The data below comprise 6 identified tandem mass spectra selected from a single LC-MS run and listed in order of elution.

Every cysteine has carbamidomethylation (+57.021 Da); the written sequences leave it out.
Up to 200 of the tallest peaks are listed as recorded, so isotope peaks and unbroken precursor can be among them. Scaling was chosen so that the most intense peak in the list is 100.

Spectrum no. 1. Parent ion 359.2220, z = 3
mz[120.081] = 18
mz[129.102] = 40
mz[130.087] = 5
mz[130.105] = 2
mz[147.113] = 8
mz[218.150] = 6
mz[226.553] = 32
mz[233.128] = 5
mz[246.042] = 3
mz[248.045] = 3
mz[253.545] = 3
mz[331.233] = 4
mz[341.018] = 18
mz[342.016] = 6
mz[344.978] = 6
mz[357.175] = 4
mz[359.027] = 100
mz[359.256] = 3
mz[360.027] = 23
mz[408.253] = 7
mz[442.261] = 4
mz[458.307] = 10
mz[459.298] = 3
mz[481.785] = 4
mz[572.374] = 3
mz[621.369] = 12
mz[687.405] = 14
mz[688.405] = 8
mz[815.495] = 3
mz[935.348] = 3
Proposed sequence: IFKDLQLAK, near certain
Peak identities:
  120.08 immonium F
  129.10 y1-H2O
  130.09 y1-NH3
  130.11 y1-H2O iso1
  147.11 y1
  218.15 y2
  331.23 y3
  357.18 int(DLQ)
  408.25 y7++
  442.26 y4-NH3
  459.30 y4
  481.79 y8++
  572.37 y5
  687.41 y6
  688.41 y6 iso1
  815.50 y7

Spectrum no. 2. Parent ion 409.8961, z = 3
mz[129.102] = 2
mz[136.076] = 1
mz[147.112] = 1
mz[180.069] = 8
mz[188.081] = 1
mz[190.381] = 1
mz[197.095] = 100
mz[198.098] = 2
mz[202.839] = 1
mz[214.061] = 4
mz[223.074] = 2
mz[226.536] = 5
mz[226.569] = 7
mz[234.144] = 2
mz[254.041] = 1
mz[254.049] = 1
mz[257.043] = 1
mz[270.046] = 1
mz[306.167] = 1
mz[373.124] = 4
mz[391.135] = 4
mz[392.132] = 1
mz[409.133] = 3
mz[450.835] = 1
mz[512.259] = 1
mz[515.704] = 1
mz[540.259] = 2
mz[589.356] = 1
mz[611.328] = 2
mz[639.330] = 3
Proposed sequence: YRGYVIELSK, very likely
Peak identities:
  129.10 y1-H2O
  136.08 immonium Y
  147.11 y1
  234.14 y2
  512.26 a4
  540.26 b4
  589.36 y5
  611.33 a5
  639.33 b5

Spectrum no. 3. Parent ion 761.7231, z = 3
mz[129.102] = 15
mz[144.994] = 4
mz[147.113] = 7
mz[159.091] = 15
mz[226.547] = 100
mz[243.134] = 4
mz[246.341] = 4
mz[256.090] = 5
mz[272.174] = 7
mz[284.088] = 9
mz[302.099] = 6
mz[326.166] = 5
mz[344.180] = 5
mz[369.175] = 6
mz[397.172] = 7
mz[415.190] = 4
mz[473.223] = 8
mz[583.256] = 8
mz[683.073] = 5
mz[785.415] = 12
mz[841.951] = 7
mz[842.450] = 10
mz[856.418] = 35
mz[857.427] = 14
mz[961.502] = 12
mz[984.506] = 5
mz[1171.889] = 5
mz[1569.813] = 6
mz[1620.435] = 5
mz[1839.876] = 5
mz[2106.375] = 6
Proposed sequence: EGDLWITELELKPGTYQYK, very likely
Peak identities:
  129.10 y1-H2O
  147.11 y1
  159.09 immonium W
  284.09 b3-H2O
  302.10 b3
  344.18 int(ITE)
  397.17 b4-H2O
  415.19 b4
  473.22 int(TELE)
  583.26 b5-H2O
  785.42 y13++
  841.95 b15++
  842.45 b15++ iso1
  856.42 y7
  857.43 y7 iso1
  984.51 y8
  1569.81 y13

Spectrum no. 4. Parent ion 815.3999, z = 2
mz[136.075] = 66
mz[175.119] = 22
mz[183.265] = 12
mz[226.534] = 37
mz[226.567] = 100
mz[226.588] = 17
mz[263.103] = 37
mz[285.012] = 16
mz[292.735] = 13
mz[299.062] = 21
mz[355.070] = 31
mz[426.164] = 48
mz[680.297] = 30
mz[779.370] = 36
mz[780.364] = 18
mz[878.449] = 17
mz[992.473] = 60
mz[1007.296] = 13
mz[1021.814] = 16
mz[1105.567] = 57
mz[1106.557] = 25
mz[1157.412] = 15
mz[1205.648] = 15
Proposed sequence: FDYVLNVVFNEDR, near certain
Peak identities:
  136.08 immonium Y
  175.12 y1
  263.10 b2
  426.16 b3
  680.30 y5
  779.37 y6
  878.45 y7
  992.47 y8
  1105.57 y9

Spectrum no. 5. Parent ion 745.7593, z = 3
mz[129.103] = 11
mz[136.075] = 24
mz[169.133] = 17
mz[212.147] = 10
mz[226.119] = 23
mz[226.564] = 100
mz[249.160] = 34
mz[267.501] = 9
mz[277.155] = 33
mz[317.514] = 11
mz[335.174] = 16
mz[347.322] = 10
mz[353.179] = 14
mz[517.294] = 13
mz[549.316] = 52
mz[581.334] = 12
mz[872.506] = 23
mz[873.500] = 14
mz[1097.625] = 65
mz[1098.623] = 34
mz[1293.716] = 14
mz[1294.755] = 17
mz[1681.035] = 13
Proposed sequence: YLLLSPGPTPVPQEILLEGAK, very likely
Peak identities:
  129.10 y1-H2O
  136.08 immonium Y
  226.12 int(PQ)
  249.16 a2
  277.16 b2
  353.18 int(PGPT)
  517.29 y5
  549.32 y10++
  872.51 y8
  1097.63 y10
  1098.62 y10 iso1
  1293.72 y12

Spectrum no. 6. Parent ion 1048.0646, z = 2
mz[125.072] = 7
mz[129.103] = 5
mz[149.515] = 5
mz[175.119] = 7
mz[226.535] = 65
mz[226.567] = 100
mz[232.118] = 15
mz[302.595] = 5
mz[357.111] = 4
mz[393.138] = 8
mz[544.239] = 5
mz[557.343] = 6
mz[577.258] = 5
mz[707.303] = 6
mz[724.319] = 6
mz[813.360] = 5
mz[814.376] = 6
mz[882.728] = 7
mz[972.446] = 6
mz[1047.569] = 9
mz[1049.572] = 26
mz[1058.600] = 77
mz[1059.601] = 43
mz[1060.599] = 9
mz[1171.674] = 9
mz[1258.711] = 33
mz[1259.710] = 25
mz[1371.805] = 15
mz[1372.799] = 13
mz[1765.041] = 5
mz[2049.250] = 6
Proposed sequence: FAIDNYISIPIYQPVSVR, very likely
Peak identities:
  175.12 y1
  393.14 int(DNY)
  544.24 b5-NH3
  557.34 y5
  707.30 b6-NH3
  724.32 b6
  1058.60 y9
  1059.60 y9 iso1
  1060.60 y9 iso2
  1171.67 y10
  1258.71 y11
  1259.71 y11 iso1
  1371.81 y12
  1372.80 y12 iso1

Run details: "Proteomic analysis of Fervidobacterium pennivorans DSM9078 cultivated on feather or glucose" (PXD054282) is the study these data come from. Source species: Fervidobacterium pennivorans DSM 9078. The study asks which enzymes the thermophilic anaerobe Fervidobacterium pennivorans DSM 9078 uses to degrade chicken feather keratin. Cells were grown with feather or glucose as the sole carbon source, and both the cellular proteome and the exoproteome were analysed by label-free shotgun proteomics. Sample conditions: strain: DSM 9078; genome: CP003260. Protein cleavage by trypsin. For these measurements the instrument was Orbitrap Exploris 480.